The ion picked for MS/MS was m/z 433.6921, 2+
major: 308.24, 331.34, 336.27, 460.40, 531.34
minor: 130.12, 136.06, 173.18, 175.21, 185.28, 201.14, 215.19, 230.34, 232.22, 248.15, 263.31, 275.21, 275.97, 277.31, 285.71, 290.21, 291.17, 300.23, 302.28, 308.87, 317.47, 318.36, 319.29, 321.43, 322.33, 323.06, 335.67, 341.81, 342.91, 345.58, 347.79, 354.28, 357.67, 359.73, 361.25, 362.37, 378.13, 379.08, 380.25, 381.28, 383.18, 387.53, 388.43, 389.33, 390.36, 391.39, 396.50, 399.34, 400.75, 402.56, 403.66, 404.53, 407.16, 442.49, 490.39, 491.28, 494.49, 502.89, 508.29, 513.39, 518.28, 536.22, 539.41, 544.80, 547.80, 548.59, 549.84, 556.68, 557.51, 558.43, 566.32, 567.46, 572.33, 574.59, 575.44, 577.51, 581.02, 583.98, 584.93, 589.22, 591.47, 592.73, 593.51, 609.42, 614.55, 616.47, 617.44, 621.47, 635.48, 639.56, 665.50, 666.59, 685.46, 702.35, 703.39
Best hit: [Carbamidomethyl]-DYAEVGR
Chance of being right: 0.60
Other contenders: D[Carbamidomethyl]YAEVGR (0.25)
The peaks do not settle the modification site.
From protein: Haptoglobin (HP, P00738)
Taxon: Homo sapiens
Measured neutral mass: 865.370 Da
Matched peaks, assuming the first:
531.34	y5
308.24	a2
460.40	y4
336.27	b2
331.34	y3
407.16	b3
232.22	y2
389.33	b3-18
536.22	b4
518.28	b4-18
136.06	Y immonium
390.36	b3-18 M+1
347.79	y6(2+)
173.18	b1

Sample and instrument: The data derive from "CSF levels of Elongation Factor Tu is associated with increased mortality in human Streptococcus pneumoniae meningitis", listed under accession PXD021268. In terms of species, the sample is from Homo sapiens. The sample: material: cerebrospinal fluid; clinical group: pneumococcal meningitis; time: hospital admission, before antibiotics. Proteolytic enzyme: trypsin. MS2 spectra: CID, acquired on LTQ Orbitrap. Low-resolution MS/MS; allow 0.5 m/z on fragment masses.